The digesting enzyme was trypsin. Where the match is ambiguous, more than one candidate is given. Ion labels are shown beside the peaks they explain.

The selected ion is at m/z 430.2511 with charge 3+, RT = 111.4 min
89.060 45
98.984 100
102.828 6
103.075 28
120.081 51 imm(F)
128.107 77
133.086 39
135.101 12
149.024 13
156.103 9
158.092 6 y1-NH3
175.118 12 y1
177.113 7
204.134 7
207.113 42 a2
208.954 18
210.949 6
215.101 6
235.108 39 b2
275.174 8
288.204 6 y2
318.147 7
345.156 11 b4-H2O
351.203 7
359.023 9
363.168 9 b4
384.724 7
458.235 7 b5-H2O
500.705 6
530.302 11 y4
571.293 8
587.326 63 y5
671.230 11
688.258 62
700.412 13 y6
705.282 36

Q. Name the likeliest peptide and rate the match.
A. SFAGIIIGNQIR (99%)

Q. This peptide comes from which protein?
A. Cytotoxicity-associated immunodominant antigen (cagA, P80200, Helicobacter pylori), residues 166 to 177; it is shared, with other genes numbering 15.

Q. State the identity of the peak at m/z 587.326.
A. What appears at m/z 587.326 is y5, namely the last 5 residues (GNQIR), charge 1+.

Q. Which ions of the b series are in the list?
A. b2 and b4.

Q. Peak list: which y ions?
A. y1, y2, y4, y5 and y6.